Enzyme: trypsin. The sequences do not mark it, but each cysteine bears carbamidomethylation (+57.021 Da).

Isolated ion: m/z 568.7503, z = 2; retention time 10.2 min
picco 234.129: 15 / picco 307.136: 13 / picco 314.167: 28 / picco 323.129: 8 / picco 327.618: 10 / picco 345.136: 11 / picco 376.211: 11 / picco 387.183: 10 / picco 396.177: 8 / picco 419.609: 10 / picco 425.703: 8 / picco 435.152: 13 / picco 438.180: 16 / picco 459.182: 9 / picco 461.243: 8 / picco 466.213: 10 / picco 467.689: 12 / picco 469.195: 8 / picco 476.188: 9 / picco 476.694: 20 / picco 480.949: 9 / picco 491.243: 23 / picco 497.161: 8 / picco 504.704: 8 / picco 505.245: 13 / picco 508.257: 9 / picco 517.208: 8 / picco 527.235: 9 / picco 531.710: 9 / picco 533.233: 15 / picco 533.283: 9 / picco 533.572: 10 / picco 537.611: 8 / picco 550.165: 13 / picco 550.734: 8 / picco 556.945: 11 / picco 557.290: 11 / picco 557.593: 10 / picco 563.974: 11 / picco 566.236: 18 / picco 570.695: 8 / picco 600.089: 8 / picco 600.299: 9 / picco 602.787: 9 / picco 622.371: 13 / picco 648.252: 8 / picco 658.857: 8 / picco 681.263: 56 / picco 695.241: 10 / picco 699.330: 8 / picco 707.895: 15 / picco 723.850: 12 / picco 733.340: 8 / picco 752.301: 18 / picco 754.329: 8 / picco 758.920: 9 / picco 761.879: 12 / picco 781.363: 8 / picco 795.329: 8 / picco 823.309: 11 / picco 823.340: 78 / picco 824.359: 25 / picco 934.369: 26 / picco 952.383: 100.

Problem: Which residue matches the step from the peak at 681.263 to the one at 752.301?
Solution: The gap comes to 71.038. The residue that fits is alanine (A), residue mass 71.037.

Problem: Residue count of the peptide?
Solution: A total of 10 residues.

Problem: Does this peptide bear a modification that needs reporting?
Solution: None.

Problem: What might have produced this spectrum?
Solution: AIEAADQMCK
Est. probability: 0.99

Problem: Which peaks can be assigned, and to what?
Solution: 307.136 (y2+) | 314.167 (b3+) | 438.180 (y3+) | 467.689 (y8-H2O++) | 476.694 (y8++) | 533.233 (y9++) | 566.236 (y4+) | 681.263 (y5+) | 699.330 (b7+) | 752.301 (y6+) | 823.340 (y7+) | 934.369 (y8-H2O+) | 952.383 (y8+)